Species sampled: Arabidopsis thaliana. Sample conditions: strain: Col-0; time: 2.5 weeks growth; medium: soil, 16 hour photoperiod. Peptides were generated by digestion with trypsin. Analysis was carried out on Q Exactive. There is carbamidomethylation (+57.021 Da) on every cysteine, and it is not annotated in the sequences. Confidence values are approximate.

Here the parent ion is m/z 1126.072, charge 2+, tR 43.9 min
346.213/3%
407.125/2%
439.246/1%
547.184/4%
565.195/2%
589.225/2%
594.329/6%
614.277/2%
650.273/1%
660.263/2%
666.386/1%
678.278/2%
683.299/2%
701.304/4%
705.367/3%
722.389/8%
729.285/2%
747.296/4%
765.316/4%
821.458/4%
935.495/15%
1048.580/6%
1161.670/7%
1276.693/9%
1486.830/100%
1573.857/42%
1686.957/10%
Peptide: ASM[Oxidation]GSDLSPLDLINVQTFAQK
Confidence: confident
Lower-ranked matches: none
Modifications: oxidation on M3 | Bond coverage: 11 of 20 | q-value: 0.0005 | Residues whose order the peaks leave open: A1-D6, P9-L10, T17-F18, A19-K21
Explained peaks:
346.213  y3
407.125  internal M[Oxidation]GSD
547.184  b6-H2O
565.195  b6
594.329  y5
614.277  b7-CH4SO
660.263  b7-H2O
666.386  internal PLDLIN
678.278  b7
705.367  y6-NH3
722.389  y6
747.296  b8-H2O
765.316  b8
821.458  y7
935.495  y8
1048.580  y9
1161.670  y10
1276.693  y11
1486.830  y13
1573.857  y14
1686.957  y15